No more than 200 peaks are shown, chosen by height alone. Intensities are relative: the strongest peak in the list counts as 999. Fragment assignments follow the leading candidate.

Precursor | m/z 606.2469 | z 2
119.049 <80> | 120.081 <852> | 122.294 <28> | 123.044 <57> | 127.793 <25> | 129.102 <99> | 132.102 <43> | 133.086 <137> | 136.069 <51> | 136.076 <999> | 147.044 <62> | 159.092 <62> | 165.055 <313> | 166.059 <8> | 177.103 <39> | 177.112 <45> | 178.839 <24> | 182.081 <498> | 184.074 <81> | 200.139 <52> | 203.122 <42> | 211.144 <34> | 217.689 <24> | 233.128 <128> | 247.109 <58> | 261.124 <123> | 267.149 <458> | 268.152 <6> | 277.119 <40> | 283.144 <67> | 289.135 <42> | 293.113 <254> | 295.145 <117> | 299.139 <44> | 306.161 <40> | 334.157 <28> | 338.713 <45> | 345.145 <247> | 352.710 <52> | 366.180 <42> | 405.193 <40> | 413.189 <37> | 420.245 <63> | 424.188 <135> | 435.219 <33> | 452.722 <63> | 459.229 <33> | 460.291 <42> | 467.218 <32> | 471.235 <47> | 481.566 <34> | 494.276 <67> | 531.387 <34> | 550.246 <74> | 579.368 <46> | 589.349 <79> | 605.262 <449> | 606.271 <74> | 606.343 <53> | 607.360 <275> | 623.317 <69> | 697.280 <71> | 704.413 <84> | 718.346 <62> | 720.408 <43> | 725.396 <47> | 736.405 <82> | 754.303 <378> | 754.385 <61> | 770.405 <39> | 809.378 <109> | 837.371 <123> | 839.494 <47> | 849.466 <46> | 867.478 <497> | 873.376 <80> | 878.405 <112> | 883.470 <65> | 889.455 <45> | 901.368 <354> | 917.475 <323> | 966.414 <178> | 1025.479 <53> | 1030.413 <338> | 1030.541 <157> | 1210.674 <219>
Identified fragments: 182.081 y_1+, 435.219 b_3+, 550.246 b_4+, 697.280 b_5+, 754.303 b_6+, 901.368 b_7+, 1030.413 b_8+, 293.113 y_2-H2O+, 837.371 b_7-CH4SO+, 966.414 b_8-CH4SO+, 873.376 a_7+, 120.081 immonium F, 136.076 immonium Y
Proposed peptide: RMFDM(+15.99)GFEY
Assignment confidence: 99%
Runners-up: none
Modified residues: oxidation on M5
Molecular formula: C54H74N12O16S2
Mass error: +0.4 ppm
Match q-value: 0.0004
Protein's organism: Homo sapiens
Precursor neutral mass: 1210.479 Da
Probably mixed in: FFAKIPYYY, 2+, precursor 606.31. Ions: 295.145 b_2+, 345.145 y_2+, 366.180 b_3+, 494.276 b_4+, 605.262 y_4+, 607.360 b_5+, 704.413 b_6+, 718.346 y_5+, 867.478 b_7+, 917.475 y_7+, 1030.541 b_8+

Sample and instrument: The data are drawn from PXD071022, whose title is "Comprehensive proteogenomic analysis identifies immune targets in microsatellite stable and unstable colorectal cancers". Sample origin: Homo sapiens. Experimental condition: material: primary tumor tissue (colon); clinical group: colorectal adenocarcinoma; extract: HLA class I peptides (W6/32 immunoprecipitation). Keep in mind that nobody digested this sample with a protease before measuring it. Run on Orbitrap Ascend.